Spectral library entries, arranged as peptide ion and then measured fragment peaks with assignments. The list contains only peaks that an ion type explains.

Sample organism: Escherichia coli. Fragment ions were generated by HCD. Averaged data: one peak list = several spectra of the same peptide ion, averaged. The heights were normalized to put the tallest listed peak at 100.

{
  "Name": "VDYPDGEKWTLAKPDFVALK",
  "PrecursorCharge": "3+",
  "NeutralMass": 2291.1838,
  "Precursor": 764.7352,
  "mzs": [958.0284, 789.4566, 639.0205, 215.1044, 693.3759, 852.4891, 988.5903, 187.1091, 909.4975, 851.9864, 917.5541, 1202.7253, 331.2364, 577.3763, 1039.5612, 399.1541, 1388.8055, 260.1989, 527.2498, 1097.0754, 530.2641, 360.1577, 1101.6772, 643.3521],
  "intensities": [100, 98, 58, 53, 34, 32, 26, 25, 25, 25, 20, 20, 19, 18, 17, 17, 16, 16, 15, 14, 13, 13, 13, 12],
  "label": ["y17++", "y7", "y17+++", "b2", "y18+++", "y15++ 13C", "y9", "a2", "y16++", "y15++", "y8", "y11", "y3", "y5", "y18++", "int. PDGE", "y12", "y2", "int. PDGEK", "y19++", "int. PDFVA", "b3-H2O", "y10", "int. PDFVAL"]
}
Probability correct: 0.99

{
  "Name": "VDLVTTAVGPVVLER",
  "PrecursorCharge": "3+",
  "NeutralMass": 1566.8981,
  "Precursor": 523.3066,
  "mzs": [769.4569, 516.3150, 712.4362, 169.1338, 417.2460, 615.3832, 175.1196, 356.7213, 328.1871, 155.0815, 868.5216, 215.1029, 197.1289, 127.0870, 256.1290, 304.1623, 201.1235, 296.1972, 187.1080, 939.5643, 229.1178, 143.1182, 682.3781, 274.1391, 173.0919, 385.2304, 427.2554, 171.1128, 1040.6113, 700.3869],
  "intensities": [100, 84, 76, 53, 45, 42, 41, 40, 31, 27, 24, 24, 23, 20, 16, 14, 13, 13, 13, 11, 10, 10, 9, 8, 8, 8, 7, 7, 7, 7],
  "label": ["y7", "y4", "y6", "int. PV-CO", "y3", "y5", "y1", "y6++", "b3", "int. GP", "y8", "b2", "int. PV", "int. GP-CO", "int. TTA-H2O", "y2", "int. VT", "int. PVV", "a2", "y9", "int. DL", "int. AV-CO", "b7-H2O", "int. TTA", "int. TA", "y7++", "b4", "int. AV", "y10", "b7"]
}
Probability correct: 0.99

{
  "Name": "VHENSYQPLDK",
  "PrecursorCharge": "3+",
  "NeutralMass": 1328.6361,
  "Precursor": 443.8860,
  "mzs": [136.0756, 472.2760, 262.1394, 110.0716, 567.2514, 129.1023, 101.0713, 147.1126, 237.1342, 583.3070, 549.2411, 326.1704, 183.1490, 375.2230, 366.1765, 130.0863, 480.2196, 582.3241, 226.1183, 244.1288, 730.3146, 712.3044, 211.1439, 357.2126, 267.1085, 102.0553],
  "intensities": [100, 40, 29, 22, 21, 19, 19, 18, 17, 15, 15, 10, 10, 10, 9, 9, 6, 6, 5, 5, 5, 5, 4, 4, 4, 4],
  "label": ["Imm-Y", "y4", "y2", "Imm-H", "b5", "y1-H2O", "Imm-Q", "y1", "b2", "y5-NH3", "b5-H2O", "int. PLD", "int. PL-CO", "y3", "b3", "y1-NH3", "b4", "y5-H2O", "int. QP", "y2-H2O", "b6", "b6-H2O", "int. PL", "y3-H2O", "int. HE", "Imm-E"]
}
Probability correct: 0.99